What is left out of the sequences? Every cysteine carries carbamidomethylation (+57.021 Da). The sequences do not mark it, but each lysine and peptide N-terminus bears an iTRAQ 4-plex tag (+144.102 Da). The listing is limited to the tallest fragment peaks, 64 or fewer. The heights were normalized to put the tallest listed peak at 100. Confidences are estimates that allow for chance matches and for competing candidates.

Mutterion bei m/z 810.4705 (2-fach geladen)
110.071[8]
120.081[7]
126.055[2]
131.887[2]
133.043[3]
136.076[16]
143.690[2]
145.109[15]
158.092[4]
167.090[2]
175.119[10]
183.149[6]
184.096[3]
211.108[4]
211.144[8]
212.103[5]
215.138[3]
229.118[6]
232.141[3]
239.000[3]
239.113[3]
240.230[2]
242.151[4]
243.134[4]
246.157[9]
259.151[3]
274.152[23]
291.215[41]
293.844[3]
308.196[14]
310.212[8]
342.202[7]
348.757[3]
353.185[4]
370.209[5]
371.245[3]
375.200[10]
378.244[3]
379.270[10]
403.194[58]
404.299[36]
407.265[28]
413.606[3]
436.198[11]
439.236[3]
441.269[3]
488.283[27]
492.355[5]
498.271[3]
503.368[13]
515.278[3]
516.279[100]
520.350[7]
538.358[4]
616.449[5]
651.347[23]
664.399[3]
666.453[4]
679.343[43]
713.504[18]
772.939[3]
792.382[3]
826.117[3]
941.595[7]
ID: EELYMPPLVIK, secure, 99%
PTMs: only the fixed ones | Molecular formula: C71[13C]6H126N14[15N]2O19S | Precursor mass error: +1.0 ppm | Intensity explained: 77% | Backbone bonds with an ion: 9 of 10 | Protein match: Myoferlin (Myof, Q69ZN7) | Protein positions: 1353-1363 | Precursor neutral mass: 1618.926 Da
Fragment assignments: 136.076 (imm. Y); 145.109 (whole tag); 183.149 (internal PL-CO); 211.144 (internal PL); 215.138 (internal EL-CO); 243.134 (internal EL); 246.157 (a(1)+); 274.152 (b(1)+); 291.215 (y(1)+); 308.196 (internal PPL); 310.212 (internal PLV); 375.200 (a(2)+); 403.194 (b(2)+); 404.299 (y(2)+); 407.265 (internal PPLV); 439.236 (internal MPPL); 488.283 (a(3)+); 498.271 (b(3)-H2O+); 503.368 (y(3)+); 516.279 (b(3)+); 520.350 (internal PPLVI); 616.449 (y(4)+); 651.347 (a(4)+); 679.343 (b(4)+); 713.504 (y(5)+); 941.595 (y(7)+)

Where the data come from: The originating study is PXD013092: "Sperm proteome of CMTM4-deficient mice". The specimen is from Mus musculus. Recorded for this sample: material: sperm; itraq mix: Cmtm4 knockout and wild type. The peptides result from digestion with trypsin. Instrument = Q Exactive.